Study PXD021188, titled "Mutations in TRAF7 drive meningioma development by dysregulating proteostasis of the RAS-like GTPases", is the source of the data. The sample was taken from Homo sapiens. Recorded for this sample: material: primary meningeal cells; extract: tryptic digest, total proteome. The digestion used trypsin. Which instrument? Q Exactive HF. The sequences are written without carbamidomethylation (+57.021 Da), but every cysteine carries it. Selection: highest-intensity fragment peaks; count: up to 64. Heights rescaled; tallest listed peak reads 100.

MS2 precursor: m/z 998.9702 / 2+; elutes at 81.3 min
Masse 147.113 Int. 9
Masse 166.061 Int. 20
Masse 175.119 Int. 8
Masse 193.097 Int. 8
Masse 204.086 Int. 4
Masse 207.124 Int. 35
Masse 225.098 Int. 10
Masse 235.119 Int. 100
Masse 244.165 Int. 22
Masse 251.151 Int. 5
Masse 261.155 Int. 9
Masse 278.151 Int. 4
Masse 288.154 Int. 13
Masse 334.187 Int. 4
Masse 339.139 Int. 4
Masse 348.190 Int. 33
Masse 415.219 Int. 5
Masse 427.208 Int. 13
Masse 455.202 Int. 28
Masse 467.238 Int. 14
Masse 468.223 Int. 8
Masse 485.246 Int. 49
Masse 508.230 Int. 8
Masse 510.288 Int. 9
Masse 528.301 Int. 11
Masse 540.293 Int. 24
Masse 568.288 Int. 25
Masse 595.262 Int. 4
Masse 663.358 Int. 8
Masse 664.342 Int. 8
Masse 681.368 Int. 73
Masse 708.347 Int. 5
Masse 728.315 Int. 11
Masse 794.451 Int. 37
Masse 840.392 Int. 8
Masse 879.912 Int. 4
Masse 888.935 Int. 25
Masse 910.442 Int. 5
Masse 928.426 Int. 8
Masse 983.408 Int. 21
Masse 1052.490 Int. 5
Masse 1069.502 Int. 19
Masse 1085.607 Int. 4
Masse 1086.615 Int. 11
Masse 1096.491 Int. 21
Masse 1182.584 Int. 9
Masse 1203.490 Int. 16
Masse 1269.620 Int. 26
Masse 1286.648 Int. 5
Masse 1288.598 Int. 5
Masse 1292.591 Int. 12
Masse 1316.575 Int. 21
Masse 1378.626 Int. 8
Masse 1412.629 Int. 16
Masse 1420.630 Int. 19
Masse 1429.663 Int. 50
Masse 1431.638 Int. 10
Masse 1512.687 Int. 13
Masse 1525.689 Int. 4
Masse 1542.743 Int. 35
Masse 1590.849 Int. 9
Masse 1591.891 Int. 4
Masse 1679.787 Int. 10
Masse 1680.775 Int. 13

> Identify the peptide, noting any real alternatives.
GYPHLCSICDLPVHSNK - almost certain, 99%

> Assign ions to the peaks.
y1 = 147.113, a2 = 193.097, int PH-CO = 207.124, int HS = 225.098, int PH = 235.119, int HL = 251.151, y2 = 261.155, int PVH = 334.187, int HSN = 339.139, y3 = 348.190, a4 = 427.208, b4 = 455.202, y4-H2O = 467.238, y4-NH3 = 468.223, y4 = 485.246, int PHLC = 508.230, a5 = 540.293, b5 = 568.288, int PHLCS = 595.262, y6-H2O = 663.358, y6-NH3 = 664.342, y6 = 681.368, int PHLCSI = 708.347, b6 = 728.315, y7 = 794.451, y14^2 = 840.392, y15-H2O^2 = 879.912, y15^2 = 888.935, b8 = 928.426, y9-NH3 = 1052.490, y9 = 1069.502, y10 = 1182.584, b10 = 1203.490, y11 = 1269.620, b11 = 1316.575, y12-NH3 = 1412.629, y12 = 1429.663, b13 = 1512.687, y13-NH3 = 1525.689, y13 = 1542.743, y14 = 1679.787